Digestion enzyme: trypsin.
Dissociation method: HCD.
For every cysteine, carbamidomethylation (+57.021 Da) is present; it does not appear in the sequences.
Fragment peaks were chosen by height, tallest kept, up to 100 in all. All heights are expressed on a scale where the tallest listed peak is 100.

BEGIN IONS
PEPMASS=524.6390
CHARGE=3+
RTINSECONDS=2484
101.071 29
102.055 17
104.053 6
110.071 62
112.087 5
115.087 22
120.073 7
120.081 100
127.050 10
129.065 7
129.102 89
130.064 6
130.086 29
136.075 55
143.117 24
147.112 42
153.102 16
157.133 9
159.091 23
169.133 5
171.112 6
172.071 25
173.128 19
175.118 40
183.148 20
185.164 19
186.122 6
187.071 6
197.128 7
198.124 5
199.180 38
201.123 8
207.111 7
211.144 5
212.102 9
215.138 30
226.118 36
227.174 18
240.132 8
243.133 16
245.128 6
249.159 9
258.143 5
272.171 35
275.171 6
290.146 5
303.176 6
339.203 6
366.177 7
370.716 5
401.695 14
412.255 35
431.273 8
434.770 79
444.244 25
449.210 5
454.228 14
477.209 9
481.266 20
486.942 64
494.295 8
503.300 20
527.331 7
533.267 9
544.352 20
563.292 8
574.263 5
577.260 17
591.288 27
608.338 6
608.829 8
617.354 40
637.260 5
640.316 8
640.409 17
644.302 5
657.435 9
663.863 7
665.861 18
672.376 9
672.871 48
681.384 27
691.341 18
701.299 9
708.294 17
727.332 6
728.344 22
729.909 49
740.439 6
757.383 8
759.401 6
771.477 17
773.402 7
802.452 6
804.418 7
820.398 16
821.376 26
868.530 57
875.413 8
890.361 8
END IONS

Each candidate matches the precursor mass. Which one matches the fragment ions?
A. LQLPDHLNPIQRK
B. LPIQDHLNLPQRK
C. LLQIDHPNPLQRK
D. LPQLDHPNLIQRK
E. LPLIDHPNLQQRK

The answer is D. Matched b and y ions stand at 7 for A, 8 for B, 5 for C, 13 for D and 5 for E.

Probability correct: 0.98
Peak labels: 129.102 y1-H2O, 434.770 y7^2+, 486.942 y12^3+, 110.071 imm H, 868.530 y7, 729.909 y12^2+, 672.871 y11-NH3^2+, 147.112 y1, 617.354 y10^2+, 130.086 y1-NH3, 101.071 imm Q, 591.288 internal PQLDH, 681.384 y11^2+, 183.148 a2, 503.300 y8^2+, 544.352 y4, 640.409 y5-NH3, 771.477 y6, 454.228 internal PQLD, 672.376 y11-H2O^2+, 657.435 y5, 431.273 y3, 366.177 internal LDH, 527.331 y4-NH3, 339.203 b3, 112.087 imm R-NH3, 211.144 b2